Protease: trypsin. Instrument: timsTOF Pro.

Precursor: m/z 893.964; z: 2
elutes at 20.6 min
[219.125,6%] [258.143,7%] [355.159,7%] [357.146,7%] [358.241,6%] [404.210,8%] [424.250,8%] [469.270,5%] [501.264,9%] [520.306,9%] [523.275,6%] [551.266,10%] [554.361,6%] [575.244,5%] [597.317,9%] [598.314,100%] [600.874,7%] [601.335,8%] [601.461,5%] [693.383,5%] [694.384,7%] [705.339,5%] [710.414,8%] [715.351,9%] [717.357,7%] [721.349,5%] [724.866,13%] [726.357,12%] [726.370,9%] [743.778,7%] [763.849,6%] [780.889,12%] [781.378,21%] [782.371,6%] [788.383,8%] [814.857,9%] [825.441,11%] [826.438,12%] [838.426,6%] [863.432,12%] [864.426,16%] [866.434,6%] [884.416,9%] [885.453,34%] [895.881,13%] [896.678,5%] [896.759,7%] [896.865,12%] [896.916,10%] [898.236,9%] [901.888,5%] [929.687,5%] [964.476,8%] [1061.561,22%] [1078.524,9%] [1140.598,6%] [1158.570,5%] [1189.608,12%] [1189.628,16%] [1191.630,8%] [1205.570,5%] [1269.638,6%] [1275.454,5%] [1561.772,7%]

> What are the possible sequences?
- LLNQLQDVHQPPQEK [0.99]

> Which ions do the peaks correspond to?
* 404.210 = y3
* 501.264 = y4
* 598.314 = y5
* 726.370 = y6
* 863.432 = y7
* 1205.570 = y10
* 780.889 = y13 2+
* 469.270 = b4
* 710.414 = b6
* 825.441 = b7
* 1061.561 = b9
* 1189.628 = b10
* 258.143 = y2-H2O
* 715.351 = y12-NH3 2+
* 693.383 = b6-NH3
* 1269.638 = b11-NH3
* 885.453 = p-NH3 2+
* 355.159 = int. PQE